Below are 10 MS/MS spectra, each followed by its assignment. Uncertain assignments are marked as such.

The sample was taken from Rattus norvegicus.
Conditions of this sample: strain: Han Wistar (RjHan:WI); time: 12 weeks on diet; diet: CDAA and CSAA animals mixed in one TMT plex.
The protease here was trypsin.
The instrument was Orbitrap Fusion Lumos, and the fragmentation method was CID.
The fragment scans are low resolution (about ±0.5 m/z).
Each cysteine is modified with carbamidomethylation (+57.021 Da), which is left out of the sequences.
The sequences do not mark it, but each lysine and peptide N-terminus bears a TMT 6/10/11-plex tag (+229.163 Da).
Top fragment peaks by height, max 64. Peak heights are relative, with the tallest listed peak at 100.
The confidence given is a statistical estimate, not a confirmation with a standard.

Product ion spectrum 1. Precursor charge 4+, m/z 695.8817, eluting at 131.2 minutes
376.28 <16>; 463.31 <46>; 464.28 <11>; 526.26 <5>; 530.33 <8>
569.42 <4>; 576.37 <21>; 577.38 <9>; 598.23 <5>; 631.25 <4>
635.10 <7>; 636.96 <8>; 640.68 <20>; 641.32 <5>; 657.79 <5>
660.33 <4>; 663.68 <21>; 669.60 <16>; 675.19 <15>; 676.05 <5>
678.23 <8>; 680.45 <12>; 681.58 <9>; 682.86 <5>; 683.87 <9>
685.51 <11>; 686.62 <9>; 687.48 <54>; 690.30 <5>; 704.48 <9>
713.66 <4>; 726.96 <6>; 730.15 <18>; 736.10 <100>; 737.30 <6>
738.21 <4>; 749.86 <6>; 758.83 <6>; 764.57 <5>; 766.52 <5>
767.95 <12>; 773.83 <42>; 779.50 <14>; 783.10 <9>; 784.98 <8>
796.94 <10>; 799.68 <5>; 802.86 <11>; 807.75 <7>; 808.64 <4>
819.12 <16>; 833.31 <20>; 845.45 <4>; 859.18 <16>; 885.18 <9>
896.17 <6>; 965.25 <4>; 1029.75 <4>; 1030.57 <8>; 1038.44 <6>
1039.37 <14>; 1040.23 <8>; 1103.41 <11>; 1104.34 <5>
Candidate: LLIHGTADDNVHFQQSAQISK, 99%
What each peak is:
376.28 → y1
463.31 → y2
464.28 → y2 iso1
569.42 → b3
576.37 → y3
577.38 → y3 iso1
640.68 → b10++ or b15+++
669.60 → b16+++
704.48 → y4
736.10 → b18+++
773.83 → b19+++
845.45 → y6-NH3
896.17 → b14++
1039.37 → b17++
1103.41 → b18++

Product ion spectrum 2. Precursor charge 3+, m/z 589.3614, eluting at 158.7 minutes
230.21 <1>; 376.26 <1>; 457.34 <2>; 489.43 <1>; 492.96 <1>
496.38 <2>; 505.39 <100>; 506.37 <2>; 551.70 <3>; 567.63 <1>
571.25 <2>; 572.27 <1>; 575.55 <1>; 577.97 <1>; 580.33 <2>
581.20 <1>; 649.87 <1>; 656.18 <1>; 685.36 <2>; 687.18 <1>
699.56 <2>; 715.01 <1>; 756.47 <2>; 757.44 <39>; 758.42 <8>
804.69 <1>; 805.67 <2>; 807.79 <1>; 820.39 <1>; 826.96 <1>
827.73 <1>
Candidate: LLWDPSKVPPR, 50%
What each peak is:
505.39 → y7++
699.56 → b8++
757.44 → b4
758.42 → b4 iso1

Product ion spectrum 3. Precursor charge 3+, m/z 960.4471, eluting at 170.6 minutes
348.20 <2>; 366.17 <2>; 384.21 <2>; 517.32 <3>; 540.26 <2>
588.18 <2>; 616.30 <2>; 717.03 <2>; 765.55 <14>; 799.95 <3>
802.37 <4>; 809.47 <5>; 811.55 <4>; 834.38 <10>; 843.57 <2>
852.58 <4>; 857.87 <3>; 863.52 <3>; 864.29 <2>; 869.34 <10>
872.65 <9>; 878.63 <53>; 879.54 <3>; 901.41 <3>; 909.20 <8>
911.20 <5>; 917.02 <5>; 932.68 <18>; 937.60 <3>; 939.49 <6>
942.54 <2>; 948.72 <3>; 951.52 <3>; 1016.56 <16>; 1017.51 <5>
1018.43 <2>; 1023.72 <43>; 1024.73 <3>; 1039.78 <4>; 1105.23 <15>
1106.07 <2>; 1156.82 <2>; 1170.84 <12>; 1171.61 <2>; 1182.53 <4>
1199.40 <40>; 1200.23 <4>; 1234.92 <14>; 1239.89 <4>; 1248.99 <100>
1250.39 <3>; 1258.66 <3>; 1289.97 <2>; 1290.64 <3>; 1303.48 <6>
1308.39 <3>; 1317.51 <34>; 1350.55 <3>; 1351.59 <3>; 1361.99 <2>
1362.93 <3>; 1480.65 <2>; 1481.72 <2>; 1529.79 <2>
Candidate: ASEVGEVDLERDSSLGGDYMGVHPM, 99%
What each peak is:
366.17 → y3-H2O
384.21 → y3
517.32 → b3
540.26 → y5
616.30 → b4
765.55 → b12++
802.37 → b6
811.55 → y15++
834.38 → y7
852.58 → b14++
872.65 → b23-H2O+++
878.63 → b23+++
901.41 → b7
909.20 → b15++
932.68 → y17++
937.60 → b16++
1016.56 → b8
1017.51 → b8 iso1
1023.72 → b18++
1039.78 → y19++
1105.23 → b19++
1170.84 → b20++
1199.40 → b21++
1248.99 → b22++
1258.66 → b10
1317.51 → b23++
1350.55 → y13
1351.59 → y13 iso1
1529.79 → b12

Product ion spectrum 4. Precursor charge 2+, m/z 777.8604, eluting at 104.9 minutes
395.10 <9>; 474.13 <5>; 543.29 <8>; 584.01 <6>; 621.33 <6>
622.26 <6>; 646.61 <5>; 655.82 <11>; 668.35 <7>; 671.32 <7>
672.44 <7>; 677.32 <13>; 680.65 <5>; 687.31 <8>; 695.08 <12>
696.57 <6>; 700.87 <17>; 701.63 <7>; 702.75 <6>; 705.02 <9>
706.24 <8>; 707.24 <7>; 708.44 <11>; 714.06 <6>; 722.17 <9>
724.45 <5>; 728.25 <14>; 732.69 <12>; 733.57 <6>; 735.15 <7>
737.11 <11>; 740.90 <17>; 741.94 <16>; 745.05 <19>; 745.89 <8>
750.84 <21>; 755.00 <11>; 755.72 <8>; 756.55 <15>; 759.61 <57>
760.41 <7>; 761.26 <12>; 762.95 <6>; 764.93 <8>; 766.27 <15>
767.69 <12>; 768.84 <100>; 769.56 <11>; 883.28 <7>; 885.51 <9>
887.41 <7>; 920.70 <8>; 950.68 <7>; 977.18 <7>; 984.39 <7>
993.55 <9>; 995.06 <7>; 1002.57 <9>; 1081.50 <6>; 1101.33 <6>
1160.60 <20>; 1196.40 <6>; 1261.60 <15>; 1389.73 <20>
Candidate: EALENTDSATQM[Oxidation], 99%
What each peak is:
395.10 → y3
543.29 → b3
668.35 → y6
672.44 → b4
768.84 → precursor-H2O++
883.28 → y8
887.41 → b6
1002.57 → b7
1160.60 → b9
1261.60 → b10
1389.73 → b11

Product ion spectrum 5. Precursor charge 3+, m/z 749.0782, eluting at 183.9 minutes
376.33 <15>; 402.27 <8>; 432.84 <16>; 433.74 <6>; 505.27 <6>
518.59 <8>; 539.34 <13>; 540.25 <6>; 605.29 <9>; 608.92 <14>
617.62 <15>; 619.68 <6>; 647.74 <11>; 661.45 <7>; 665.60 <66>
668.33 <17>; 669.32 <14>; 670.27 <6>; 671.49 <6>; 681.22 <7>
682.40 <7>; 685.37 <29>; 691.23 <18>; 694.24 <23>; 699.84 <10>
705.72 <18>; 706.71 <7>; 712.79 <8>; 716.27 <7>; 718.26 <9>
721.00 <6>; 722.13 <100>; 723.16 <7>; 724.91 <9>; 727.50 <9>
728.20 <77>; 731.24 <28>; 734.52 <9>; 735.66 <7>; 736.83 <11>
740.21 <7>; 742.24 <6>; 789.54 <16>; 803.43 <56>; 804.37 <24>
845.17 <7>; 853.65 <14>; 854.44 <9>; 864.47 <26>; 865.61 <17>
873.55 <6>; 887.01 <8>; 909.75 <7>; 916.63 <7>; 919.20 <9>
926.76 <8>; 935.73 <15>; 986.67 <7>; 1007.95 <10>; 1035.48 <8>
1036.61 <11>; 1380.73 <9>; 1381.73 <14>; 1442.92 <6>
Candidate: ESQISAEIELLPTNDK, 35%; or YSEALAAFGNGALFVEK, 25%
The evidence is split between these peptides.
What each peak is (best match):
376.33 → y1
402.27 → y5++
605.29 → y3
608.92 → b9++
665.60 → b10++
722.13 → b11++
727.50 → y11-H2O++
736.83 → y11++
803.43 → y5
804.37 → y5 iso1
916.63 → y6
935.73 → b15++
1442.92 → b11

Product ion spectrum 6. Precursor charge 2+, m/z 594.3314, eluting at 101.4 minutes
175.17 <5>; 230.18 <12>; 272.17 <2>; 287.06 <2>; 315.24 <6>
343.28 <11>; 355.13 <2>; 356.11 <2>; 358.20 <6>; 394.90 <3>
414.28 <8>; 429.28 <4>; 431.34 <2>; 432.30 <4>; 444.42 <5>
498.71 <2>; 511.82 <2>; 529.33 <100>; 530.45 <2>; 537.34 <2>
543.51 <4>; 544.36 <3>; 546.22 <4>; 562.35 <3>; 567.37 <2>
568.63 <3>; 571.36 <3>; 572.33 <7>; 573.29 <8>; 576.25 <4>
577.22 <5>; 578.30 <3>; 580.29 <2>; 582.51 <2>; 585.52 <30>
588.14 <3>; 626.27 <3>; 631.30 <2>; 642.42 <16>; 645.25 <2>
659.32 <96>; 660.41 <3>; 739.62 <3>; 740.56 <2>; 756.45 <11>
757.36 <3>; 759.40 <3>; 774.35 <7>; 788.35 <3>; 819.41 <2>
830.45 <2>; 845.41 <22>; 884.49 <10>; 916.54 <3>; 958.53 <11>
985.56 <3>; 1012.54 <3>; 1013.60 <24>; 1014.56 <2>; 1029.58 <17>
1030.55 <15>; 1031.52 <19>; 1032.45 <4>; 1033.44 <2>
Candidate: LADINQER, 99%
What each peak is:
175.17 → y1
315.24 → a1
343.28 → b1
432.30 → y3
529.33 → b3
530.45 → b3 iso1
546.22 → y4
585.52 → precursor-H2O++
642.42 → b4
659.32 → y5
660.41 → y5 iso1
756.45 → b5
774.35 → y6
845.41 → y7
884.49 → b6
985.56 → a7
1013.60 → b7
1014.56 → b7 iso1

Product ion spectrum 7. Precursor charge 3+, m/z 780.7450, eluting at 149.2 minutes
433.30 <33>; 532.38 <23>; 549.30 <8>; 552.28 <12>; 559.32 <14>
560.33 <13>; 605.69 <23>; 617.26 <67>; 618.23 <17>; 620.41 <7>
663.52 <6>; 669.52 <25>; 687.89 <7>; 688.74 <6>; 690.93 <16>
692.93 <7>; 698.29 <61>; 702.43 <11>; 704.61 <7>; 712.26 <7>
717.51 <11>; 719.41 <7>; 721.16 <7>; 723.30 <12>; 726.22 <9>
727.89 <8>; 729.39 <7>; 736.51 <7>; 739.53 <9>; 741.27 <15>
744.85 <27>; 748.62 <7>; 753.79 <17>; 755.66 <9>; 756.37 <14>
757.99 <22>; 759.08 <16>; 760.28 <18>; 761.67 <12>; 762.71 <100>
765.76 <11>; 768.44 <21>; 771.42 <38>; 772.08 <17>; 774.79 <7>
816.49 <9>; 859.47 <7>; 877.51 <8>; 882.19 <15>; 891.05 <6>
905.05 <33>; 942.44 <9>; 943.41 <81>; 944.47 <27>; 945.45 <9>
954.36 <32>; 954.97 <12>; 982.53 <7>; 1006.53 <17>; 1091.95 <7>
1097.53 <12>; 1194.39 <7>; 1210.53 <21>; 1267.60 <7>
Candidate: FSGVASVESSSGEAFHVGK, 98%
What each peak is:
433.30 → y2
532.38 → y3
620.41 → b4
669.52 → y4
762.71 → b14++
774.79 → precursor-H2O+++
816.49 → y5
859.47 → b7-H2O
877.51 → b7
905.05 → b16++
954.36 → b17++
982.53 → y18++
1006.53 → b8
1267.60 → b11

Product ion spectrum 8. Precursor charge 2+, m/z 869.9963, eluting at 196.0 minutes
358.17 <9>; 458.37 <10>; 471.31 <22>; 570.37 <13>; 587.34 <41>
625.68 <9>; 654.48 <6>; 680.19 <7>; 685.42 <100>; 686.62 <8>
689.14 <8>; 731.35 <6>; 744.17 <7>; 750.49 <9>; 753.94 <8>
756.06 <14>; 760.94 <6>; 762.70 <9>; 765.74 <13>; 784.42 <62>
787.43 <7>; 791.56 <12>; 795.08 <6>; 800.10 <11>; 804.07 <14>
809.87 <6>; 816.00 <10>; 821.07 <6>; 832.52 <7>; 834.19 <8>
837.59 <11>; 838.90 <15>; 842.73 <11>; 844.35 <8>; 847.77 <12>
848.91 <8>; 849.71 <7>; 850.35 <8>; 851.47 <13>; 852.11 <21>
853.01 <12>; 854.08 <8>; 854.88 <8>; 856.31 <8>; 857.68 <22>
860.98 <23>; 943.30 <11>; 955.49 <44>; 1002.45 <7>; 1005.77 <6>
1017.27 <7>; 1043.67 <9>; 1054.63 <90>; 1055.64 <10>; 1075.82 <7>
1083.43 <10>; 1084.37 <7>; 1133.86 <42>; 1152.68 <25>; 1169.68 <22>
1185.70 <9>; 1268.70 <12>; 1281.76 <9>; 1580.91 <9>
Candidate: GAIVDVPVGDELLGR, 99%
What each peak is:
358.17 → b2
458.37 → y4
471.31 → b3
570.37 → b4
587.34 → y5
685.42 → b5
784.42 → b6
860.98 → precursor-H2O++
955.49 → y9
1054.63 → y10
1055.64 → y10 iso1
1152.68 → b10
1169.68 → y11
1268.70 → y12
1281.76 → b11

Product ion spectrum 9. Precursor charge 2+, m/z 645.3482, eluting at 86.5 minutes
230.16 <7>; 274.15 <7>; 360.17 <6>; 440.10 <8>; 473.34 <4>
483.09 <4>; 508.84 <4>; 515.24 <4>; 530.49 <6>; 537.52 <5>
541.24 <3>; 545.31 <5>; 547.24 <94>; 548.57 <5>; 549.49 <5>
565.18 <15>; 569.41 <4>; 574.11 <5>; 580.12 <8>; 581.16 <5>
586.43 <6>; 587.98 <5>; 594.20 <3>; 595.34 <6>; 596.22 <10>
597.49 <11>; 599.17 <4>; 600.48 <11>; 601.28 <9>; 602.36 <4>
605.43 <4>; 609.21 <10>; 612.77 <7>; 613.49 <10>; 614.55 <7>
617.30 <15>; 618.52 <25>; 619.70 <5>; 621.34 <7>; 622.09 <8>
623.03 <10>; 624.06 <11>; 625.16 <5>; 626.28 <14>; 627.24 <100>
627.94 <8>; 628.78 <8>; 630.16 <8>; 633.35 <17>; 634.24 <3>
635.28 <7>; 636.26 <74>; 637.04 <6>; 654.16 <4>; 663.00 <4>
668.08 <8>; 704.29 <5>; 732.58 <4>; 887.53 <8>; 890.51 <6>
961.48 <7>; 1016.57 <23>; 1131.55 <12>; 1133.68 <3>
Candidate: VAGETAEEVR, 50%
What each peak is:
274.15 → y2
515.24 → y4-NH3
586.43 → b4
636.26 → precursor-H2O++
704.29 → y6
887.53 → b7
890.51 → y8
961.48 → y9
1016.57 → b8

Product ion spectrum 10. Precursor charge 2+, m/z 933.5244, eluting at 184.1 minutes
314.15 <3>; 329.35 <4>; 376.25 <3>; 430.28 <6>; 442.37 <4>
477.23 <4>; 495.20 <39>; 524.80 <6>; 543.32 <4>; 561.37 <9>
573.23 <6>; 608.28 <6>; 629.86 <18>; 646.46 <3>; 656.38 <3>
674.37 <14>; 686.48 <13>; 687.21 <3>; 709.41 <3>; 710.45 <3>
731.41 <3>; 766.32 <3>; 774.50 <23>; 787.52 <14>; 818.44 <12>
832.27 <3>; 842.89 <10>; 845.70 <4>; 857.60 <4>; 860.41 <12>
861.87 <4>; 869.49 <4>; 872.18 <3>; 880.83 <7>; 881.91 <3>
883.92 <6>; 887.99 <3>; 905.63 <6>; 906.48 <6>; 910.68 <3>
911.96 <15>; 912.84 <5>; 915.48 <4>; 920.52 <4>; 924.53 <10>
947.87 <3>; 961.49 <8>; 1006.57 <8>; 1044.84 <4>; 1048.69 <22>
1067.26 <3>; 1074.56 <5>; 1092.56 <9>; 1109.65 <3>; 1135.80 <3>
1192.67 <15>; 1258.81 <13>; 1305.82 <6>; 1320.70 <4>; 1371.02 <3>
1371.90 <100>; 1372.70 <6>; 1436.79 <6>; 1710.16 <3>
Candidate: SLMLGETMPSITK, 99%
What each peak is:
376.25 → y1
430.28 → b2
477.23 → y2
495.20 → y7-H2O++
543.32 → b3-H2O
561.37 → b3
646.46 → a4
656.38 → b4-H2O
674.37 → b4
731.41 → b5
774.50 → y5
860.41 → b6
905.63 → y6
924.53 → precursor-H2O++
961.49 → b7
1006.57 → y7
1074.56 → b8-H2O
1092.56 → b8
1192.67 → y9
1305.82 → y10
1436.79 → y11